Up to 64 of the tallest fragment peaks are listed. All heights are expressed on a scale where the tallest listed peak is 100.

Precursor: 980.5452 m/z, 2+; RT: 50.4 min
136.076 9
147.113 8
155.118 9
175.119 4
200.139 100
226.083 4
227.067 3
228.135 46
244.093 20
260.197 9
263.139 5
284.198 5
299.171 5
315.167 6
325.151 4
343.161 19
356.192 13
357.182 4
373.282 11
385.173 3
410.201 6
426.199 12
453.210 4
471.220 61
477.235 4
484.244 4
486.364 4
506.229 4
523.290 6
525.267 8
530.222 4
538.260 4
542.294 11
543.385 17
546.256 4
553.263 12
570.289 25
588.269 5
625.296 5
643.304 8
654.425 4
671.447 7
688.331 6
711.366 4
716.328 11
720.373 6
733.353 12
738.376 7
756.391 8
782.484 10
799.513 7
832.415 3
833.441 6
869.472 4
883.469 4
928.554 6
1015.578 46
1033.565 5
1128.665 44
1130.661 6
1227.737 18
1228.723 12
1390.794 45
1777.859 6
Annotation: {"147.113": "y1 +K", "260.197": "y2 +L", "373.282": "y3 +L", "486.364": "y4 +L", "543.385": "y5 +G", "671.447": "y6 +Q", "928.554": "y8 +EQ", "1015.578": "y9 +S", "1128.665": "y10 +L", "1227.737": "y11 +V", "1390.794": "y12 +Y", "228.135": "b2 +(cam)-GI", "356.192": "b3 +Q", "471.220": "b4 +D", "570.289": "b5 +V", "733.353": "b6 +Y", "832.415": "b7 +V", "654.425": "y6-NH3", "782.484": "y7-NH3", "453.210": "b4-H2O", "553.263": "b5-NH3", "716.328": "b6-NH3", "200.139": "a2", "542.294": "a5", "244.093": "QD internal", "263.139": "VY internal", "284.198": "GLL internal", "299.171": "QGL internal", "343.161": "QDV internal", "477.235": "DVYV internal", "506.229": "QDVY internal", "136.076": "Y immonium"}
Best hit: (cam)-GIQDVYVLSEQQGLLLK, 0.70 or anything else, 0.30
Observed mass: 1959.076 Da

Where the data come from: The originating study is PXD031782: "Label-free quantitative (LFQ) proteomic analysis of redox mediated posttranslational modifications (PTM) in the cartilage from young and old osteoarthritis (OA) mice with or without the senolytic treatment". Source organism: Mus musculus. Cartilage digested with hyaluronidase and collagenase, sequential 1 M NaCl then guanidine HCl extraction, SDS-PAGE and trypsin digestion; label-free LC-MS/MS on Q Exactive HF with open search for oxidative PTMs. Recorded for this sample: strain: C57BL/6; material: knee joint cartilage; health: osteoarthritis (anterior cruciate ligament transection). Digestion enzyme: trypsin. MS instrument: Q Exactive HF.